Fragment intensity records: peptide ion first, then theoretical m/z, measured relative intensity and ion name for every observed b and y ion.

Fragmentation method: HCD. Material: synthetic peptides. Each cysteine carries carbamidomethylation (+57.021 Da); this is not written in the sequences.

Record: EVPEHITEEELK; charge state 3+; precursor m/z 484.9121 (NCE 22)
229.1183 ... 5 "b2"
260.1969 ... 3 "y2"
499.7613 ... 5 "y8++"
518.2820 ... 1 "y4"
564.2826 ... 4 "y9++"
612.8090 ... 100 "y10++"
647.3246 ... 2 "y5"
748.3723 ... 3 "y6"

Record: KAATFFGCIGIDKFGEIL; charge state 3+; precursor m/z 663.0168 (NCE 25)
132.1019 ... 35 "y1"
245.1860 ... 17 "y2"
271.1765 ... 2 "b3"
362.1949 ... 2 "b7++"
372.2242 ... 3 "b4"
442.2102 ... 9 "b8++"
467.7658 ... 3 "y8++"
498.7522 ... 5 "b9++"
519.2925 ... 7 "b5"
527.2629 ... 6 "b10++"
552.8186 ... 4 "y10++"
578.3184 ... 2 "y5"
583.8050 ... 2 "b11++"
632.8339 ... 2 "y11++"
666.3610 ... 8 "b6"
705.3659 ... 2 "b13++"
706.4134 ... 5 "y6"
723.3824 ... 6 "b7"
778.9001 ... 6 "b14++"
807.4109 ... 4 "b15++"
808.4131 ... 2 "y14++"
821.4404 ... 29 "y7"
871.9322 ... 100 "b16++"
883.4131 ... 30 "b8"
928.4742 ... 59 "b17++"
934.5244 ... 10 "y8"
991.5459 ... 36 "y9"
996.4971 ... 15 "b9"
1053.5186 ... 12 "b10"
1104.6299 ... 4 "y10"
1166.6027 ... 5 "b11"
1281.6296 ... 2 "b12"

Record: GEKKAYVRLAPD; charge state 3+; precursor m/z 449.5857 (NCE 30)
187.0713 ... 3 "b2"
231.0975 ... 40 "y2"
302.1347 ... 2 "y3"
443.2613 ... 2 "b4"
466.7693 ... 9 "b8++"
514.2984 ... 3 "b5"
516.7955 ... 1 "y9++"
523.3113 ... 9 "b9++"
558.8298 ... 100 "b10++"
571.3198 ... 6 "y5"
580.8430 ... 4 "y10++"
670.3882 ... 5 "y6"
833.4516 ... 2 "y7"
904.4887 ... 2 "y8"

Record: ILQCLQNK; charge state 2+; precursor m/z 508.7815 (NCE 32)
147.1128 ... 20 "y1"
227.1754 ... 40 "b2"
261.1557 ... 31 "y2"
355.2340 ... 8 "b3"
389.2143 ... 19 "y3"
395.6974 ... 13 "y6++"
452.2395 ... 11 "y7++"
502.2984 ... 31 "y4"
515.2646 ... 8 "b4"
628.3487 ... 2 "b5"
662.3290 ... 79 "y5"
790.3876 ... 100 "y6"
903.4717 ... 54 "y7"

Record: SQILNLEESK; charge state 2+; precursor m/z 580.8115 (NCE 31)
147.1128 ... 2 "y1"
216.0979 ... 100 "b2"
234.1448 ... 9 "y2"
329.1819 ... 20 "b3"
363.1874 ... 9 "y3"
442.2660 ... 2 "b4"
492.2300 ... 12 "y4"
605.3141 ... 12 "y5"
719.3570 ... 35 "y6"
832.4411 ... 71 "y7"
945.5251 ... 72 "y8"